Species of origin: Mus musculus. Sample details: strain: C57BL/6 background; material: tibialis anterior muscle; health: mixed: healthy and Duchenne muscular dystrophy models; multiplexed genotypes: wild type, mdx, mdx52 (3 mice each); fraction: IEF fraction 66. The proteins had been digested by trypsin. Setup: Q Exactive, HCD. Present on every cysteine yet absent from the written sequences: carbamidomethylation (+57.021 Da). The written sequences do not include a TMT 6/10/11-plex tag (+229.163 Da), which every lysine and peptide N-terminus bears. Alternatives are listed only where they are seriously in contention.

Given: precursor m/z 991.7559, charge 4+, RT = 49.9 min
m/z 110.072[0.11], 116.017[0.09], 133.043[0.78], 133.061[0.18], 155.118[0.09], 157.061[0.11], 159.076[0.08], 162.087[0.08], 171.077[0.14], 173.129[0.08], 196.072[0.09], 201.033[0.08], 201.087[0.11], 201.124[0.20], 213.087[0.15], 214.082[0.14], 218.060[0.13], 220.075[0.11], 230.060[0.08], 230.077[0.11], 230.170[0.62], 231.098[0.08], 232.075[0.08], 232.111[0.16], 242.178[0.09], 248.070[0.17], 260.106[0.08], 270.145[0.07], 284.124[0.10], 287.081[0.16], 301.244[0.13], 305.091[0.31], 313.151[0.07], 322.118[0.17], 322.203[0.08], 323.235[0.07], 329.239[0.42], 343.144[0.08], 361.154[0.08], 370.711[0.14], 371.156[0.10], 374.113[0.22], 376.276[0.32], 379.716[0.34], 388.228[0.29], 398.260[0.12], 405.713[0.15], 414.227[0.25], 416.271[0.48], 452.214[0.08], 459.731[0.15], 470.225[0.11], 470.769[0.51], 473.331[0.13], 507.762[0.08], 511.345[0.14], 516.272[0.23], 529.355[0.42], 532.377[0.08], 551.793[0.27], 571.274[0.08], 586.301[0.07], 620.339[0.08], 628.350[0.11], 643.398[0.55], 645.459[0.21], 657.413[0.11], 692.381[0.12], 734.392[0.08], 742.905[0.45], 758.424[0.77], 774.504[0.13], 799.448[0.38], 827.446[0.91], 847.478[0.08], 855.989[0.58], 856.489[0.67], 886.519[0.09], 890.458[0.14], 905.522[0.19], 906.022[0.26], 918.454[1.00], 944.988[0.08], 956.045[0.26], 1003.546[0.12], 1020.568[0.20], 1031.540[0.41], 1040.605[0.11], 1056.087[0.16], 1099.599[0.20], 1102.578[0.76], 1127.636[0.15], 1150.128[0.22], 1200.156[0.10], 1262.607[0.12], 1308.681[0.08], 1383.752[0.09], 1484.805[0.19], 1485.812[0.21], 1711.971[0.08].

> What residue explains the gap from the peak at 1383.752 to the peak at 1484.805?
A difference of 101.053 is observed; it matches threonine (T), residue mass 101.048.

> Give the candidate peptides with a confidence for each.
1. VSLNDCLACSGCVTSAETVLITQQSHEELRK	almost certain, 99%

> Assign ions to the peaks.
110.072 (immonium H); 133.043 (immonium C(cam)); 159.076 (int(SA)); 173.129 (int(SL-CO)); 201.087 (int(AE)); 201.124 (int(SL)); 213.087 (int(ET-H2O)); 218.060 (int(GC)); 220.075 (int(CS-CO)); 230.060 (int(CS-H2O)); 230.077 (int(ND)); 230.170 (intact tag); 231.098 (int(ET)); 232.075 (int(AC)); 232.111 (int(CV-CO)); 248.070 (int(CS)); 260.106 (int(CV)); 287.081 (int(CSG-H2O)); 301.244 (a1); 305.091 (int(CSG)); 323.235 (y3^2); 329.239 (b1); 343.144 (int(CVT-H2O)); 361.154 (int(CVT)); 376.276 (y1); 398.260 (b2-H2O); 416.271 (b2); 511.345 (b3-H2O); 529.355 (b3); 532.377 (y2); 628.350 (y8^2); 643.398 (b4); 645.459 (y3); 692.381 (y9^2); 734.392 (y10-NH3^2); 742.905 (y10^2); 758.424 (b5); 774.504 (y4); 799.448 (y11^2); 847.478 (y12-NH3^2); 855.989 (y12^2); 856.489 (y12^2 iso1); 886.519 (y5-NH3); 890.458 (a6); 905.522 (y13^2); 906.022 (y13^2 iso1); 918.454 (b6); 956.045 (y14^2); 1003.546 (a7); 1020.568 (y15^2); 1031.540 (b7); 1040.605 (y6); 1056.087 (y16^2); 1099.599 (y17^2); 1102.578 (b8); 1127.636 (y7); 1150.128 (y18^2); 1262.607 (b9); 1383.752 (y9); 1484.805 (y10); 1485.812 (y10 iso1)

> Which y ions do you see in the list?
y1, y2, y3, y4, y6, y7, y8, y9, y10, y11, y12, y13, y14, y15, y16, y17 and y18.

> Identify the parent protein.
Cytosolic iron-sulfur assembly component 3 (Ciao3, Q7TMW6), residues 66 to 96.

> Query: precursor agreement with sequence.
The calculated m/z equals 991.7549; accordingly, the error equals +1.0 ppm.